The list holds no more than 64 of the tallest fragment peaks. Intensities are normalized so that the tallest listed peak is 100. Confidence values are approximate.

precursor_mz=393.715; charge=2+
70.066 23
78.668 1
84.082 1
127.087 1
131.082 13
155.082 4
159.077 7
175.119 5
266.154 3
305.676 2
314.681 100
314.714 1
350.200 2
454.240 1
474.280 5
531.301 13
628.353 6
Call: SAPGGGGKR (0.98)
Modified residues: none | Formula: C31H55N13O11 | Cleavages seen: 5 of 8 | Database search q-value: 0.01 | Protein match: LIM and SH3 domain protein 1 (LASP1, Q14847) | Position in protein: 198-206 | Order not fixed by the main ion series: G5-K8
Annotated peaks: 70.066 (imm. P), 84.082 (imm. K-NH3), 127.087 (int. PG-CO), 131.082 (a_2), 155.082 (int. PG), 159.077 (b_2), 175.119 (y_1), 266.154 (y_6²⁺), 314.681 (y_7²⁺), 350.200 (y_8²⁺), 454.240 (int. PGGGGK), 474.280 (y_5), 531.301 (y_6), 628.353 (y_7)

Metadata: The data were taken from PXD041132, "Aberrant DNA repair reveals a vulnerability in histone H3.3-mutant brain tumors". Organism of origin: Homo sapiens. Conditions of this sample: strain: U2OS; material: cells (histone gel bands from total extract). Digestion: trypsin. MS instrument: Q Exactive HF | fragmentation: HCD.